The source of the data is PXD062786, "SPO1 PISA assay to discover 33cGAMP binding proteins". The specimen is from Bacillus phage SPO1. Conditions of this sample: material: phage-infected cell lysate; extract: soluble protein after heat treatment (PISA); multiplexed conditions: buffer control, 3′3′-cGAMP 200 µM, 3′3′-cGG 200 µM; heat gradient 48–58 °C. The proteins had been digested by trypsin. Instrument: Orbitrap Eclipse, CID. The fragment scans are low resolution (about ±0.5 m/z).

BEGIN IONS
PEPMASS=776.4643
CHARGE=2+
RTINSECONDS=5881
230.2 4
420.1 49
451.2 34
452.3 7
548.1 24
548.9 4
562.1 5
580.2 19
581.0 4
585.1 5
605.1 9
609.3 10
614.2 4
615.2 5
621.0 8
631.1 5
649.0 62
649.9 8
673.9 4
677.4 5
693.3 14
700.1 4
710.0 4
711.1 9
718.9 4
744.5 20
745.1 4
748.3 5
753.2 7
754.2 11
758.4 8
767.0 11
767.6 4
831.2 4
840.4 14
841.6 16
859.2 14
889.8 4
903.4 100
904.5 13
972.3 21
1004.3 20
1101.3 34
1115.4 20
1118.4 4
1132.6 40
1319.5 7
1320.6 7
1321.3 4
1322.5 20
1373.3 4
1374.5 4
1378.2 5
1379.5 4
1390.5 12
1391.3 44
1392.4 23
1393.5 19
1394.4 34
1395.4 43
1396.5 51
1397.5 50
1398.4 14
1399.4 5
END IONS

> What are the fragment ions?
451.2: y1, 580.2: y2, 693.3: y3, 903.4: y5, 1004.3: y6, 1132.6: y7, 420.1: b1, 548.1: b2, 649.0: b3, 859.2: b5, 972.3: b6, 1101.3: b7, 562.1: y2-H2O, 1115.4: y7-NH3, 631.1: b3-H2O, 621.0: a3, 831.2: a5, 548.9: b2 isotope, 581.0: y2 isotope, 649.9: b3 isotope, 904.5: y5 isotope

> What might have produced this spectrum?
[TMTpro]-DQTPLLEK[TMTpro]
P(correct): 0.99

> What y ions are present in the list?
y1, y2, y3, y5, y6 and y7.